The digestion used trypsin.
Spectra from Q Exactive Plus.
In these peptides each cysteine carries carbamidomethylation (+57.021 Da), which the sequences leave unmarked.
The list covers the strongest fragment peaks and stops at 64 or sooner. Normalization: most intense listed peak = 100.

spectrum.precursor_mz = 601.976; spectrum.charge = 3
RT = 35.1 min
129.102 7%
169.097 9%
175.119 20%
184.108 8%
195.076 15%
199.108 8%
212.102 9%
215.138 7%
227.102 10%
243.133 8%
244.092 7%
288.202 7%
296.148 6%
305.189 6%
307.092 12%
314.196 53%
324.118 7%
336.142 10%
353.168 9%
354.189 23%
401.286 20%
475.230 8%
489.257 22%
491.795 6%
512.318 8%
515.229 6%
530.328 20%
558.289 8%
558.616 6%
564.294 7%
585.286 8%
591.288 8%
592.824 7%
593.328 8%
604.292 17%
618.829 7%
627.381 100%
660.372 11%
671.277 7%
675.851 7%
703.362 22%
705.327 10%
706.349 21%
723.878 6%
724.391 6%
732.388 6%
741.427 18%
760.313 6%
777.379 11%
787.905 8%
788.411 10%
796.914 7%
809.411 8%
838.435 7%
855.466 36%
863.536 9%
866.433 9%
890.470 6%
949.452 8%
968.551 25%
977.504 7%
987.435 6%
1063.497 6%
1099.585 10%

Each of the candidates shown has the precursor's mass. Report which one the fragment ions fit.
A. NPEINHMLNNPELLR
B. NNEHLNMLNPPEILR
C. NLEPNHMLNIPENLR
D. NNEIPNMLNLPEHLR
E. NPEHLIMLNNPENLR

Which one? A, NPEINHMLNNPELLR. The matched b and y ions number 20 for A, 7 for B, 14 for C, 4 for D and 7 for E.

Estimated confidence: 99%
Explained peaks:
| m/z | ion |
|---|---|
| 175.119 | y1 |
| 184.108 | a2 |
| 195.076 | b2-17 |
| 199.108 | internal PE-28 |
| 212.102 | b2 |
| 215.138 | internal EI-28 |
| 227.102 | internal PE |
| 243.133 | internal EI |
| 288.202 | y2 |
| 305.189 | y5-18^2+ |
| 314.196 | y5^2+ |
| 324.118 | b3-17 |
| 353.168 | b6^2+ |
| 401.286 | y3 |
| 475.230 | b8^2+ |
| 512.318 | y4-18 |
| 530.328 | y4 |
| 591.288 | internal PEINH |
| 618.829 | y10^2+ |
| 627.381 | y5 |
| 675.851 | y11^2+ |
| 705.327 | b6 |
| 723.878 | y12-17^2+ |
| 724.391 | y6-17 |
| 732.388 | y12^2+ |
| 741.427 | y6 |
| 787.905 | y13-18^2+ |
| 788.411 | y13-18^2+ isotope |
| 796.914 | y13^2+ |
| 838.435 | y7-17 |
| 855.466 | y7 |
| 949.452 | b8 |
| 968.551 | y8 |
| 1063.497 | b9 |
| 1099.585 | y9 |